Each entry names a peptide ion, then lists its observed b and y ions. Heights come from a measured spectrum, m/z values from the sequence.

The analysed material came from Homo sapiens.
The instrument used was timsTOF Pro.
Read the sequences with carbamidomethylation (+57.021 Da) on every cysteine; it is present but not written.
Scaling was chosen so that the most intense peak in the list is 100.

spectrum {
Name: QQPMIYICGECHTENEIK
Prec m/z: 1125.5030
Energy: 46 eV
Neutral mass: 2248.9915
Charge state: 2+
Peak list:
257.124 : 65 b2;
260.197 : 47 y2;
485.218 : 49 b4;
503.282 : 100 y4;
598.302 : 62 b5;
632.325 : 53 y5;
733.373 : 13 y6;
761.365 : 18 b6;
870.432 : 11 y7;
1030.462 : 23 y8;
1034.480 : 5 b8;
1159.505 : 27 y9;
1216.526 : 14 y10;
1220.544 : 25 b10;
1376.557 : 30 y11
}

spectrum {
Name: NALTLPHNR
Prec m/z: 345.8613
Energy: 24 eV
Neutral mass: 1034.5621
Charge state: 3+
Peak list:
262.140 : 74 y4^2;
289.162 : 59 y2;
318.682 : 41 y5^2;
426.221 : 65 y3;
523.274 : 100 y4;
636.358 : 77 y5;
737.405 : 36 y6;
747.415 : 32 b7;
850.489 : 24 y7
}

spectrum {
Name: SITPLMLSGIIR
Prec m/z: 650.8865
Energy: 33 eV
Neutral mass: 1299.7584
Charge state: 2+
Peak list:
288.203 : 48 y2;
302.171 : 58 b3;
399.224 : 19 b4;
458.309 : 41 y4;
512.308 : 38 b5;
545.341 : 88 y5;
643.348 : 52 b6;
658.425 : 74 y6;
789.465 : 26 y7;
902.549 : 66 y8;
999.602 : 100 y9;
1100.650 : 54 y10
}

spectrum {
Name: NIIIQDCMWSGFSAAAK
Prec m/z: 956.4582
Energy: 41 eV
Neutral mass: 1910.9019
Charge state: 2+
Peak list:
228.134 : 71 b2;
289.187 : 68 y3;
341.218 : 100 b3;
447.256 : 28 y5;
454.302 : 78 b4;
582.361 : 96 b5;
651.346 : 98 y7;
697.388 : 19 b6;
738.378 : 55 y8;
857.419 : 58 b7;
924.457 : 64 y9;
988.459 : 65 b8;
1055.498 : 22 y10;
1215.529 : 49 y11;
1330.555 : 73 y12
}

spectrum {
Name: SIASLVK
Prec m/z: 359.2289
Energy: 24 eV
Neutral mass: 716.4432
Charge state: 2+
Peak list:
246.181 : 44 y2;
272.160 : 39 b3;
359.265 : 30 y3;
446.297 : 45 y4;
517.334 : 100 y5;
630.419 : 31 y6
}

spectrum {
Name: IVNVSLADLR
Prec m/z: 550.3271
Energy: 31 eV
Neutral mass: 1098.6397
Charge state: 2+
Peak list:
288.203 : 57 y2;
327.203 : 72 b3;
474.267 : 42 y4;
513.303 : 36 b5;
587.351 : 69 y5;
674.383 : 38 y6;
773.452 : 100 y7;
887.495 : 55 y8
}

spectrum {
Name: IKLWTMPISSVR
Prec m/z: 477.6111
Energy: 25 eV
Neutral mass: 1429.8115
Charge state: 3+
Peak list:
395.218 : 100 y7^2;
448.251 : 80 y4;
561.336 : 45 y5;
642.397 : 38 b5;
658.388 : 33 y6;
659.371 : 82 y11^2;
773.438 : 39 b6;
890.476 : 57 y8;
983.575 : 10 b8
}

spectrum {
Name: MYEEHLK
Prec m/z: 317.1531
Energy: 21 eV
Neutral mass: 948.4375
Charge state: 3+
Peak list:
260.197 : 100 y2;
397.256 : 55 y3;
526.298 : 43 y4;
655.341 : 52 y5
}

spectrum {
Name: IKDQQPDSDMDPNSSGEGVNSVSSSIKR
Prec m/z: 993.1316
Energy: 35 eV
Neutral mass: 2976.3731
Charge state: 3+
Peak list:
416.298 : 76 y3;
485.272 : 57 b4;
503.330 : 83 y4;
613.330 : 100 b5;
677.394 : 94 y6;
776.462 : 41 y7;
852.929 : 67 y17^2;
977.537 : 70 y9;
1133.627 : 68 y11
}

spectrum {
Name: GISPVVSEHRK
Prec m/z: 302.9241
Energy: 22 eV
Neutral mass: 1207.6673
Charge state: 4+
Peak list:
440.273 : 30 y3;
569.315 : 22 y4;
656.347 : 48 y5;
755.416 : 100 y6
}